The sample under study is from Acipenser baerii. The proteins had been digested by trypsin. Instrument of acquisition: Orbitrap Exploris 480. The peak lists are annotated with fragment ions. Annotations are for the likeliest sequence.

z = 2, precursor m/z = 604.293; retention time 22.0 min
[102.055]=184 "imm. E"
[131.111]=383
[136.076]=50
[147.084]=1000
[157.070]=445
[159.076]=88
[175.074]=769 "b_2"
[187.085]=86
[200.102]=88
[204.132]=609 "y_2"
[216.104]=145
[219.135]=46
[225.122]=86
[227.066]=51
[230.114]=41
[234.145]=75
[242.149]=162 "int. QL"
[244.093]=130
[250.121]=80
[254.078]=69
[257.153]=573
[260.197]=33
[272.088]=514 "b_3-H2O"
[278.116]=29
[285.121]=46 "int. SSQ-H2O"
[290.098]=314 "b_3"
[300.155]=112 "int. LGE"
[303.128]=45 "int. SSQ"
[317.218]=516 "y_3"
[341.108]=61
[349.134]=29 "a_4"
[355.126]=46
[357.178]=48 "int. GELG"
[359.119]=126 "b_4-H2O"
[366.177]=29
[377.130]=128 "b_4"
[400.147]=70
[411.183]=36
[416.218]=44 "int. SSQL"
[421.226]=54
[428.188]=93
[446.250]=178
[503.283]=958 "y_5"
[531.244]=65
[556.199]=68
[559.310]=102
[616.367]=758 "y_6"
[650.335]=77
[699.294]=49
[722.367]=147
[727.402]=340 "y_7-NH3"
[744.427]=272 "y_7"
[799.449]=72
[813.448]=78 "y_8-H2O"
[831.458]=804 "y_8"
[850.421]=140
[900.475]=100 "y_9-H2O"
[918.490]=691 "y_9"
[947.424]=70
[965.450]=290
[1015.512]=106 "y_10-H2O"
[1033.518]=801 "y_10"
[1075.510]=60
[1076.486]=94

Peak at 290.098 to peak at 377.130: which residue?
The spacing of 87.032 matches serine (S), whose residue mass is 87.032.

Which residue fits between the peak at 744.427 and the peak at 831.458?
The step is 87.031; serine (S) has residue mass 87.032 and matches it.

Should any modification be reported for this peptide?
No, there is none to report.

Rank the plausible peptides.
1. SSDSSQLGELGK - 0.99

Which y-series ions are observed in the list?
y2, y3, y5, y6, y7, y8, y9 and y10.

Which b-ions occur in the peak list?
b2, b3 and b4.

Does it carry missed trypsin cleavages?
No site was missed.

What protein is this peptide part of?
ATPase inhibitor, mitochondrial (EOD39_15041, A0A662YLU1, Acipenser ruthenus), residues 20 to 31 (not unique: other genes encoding it, 2).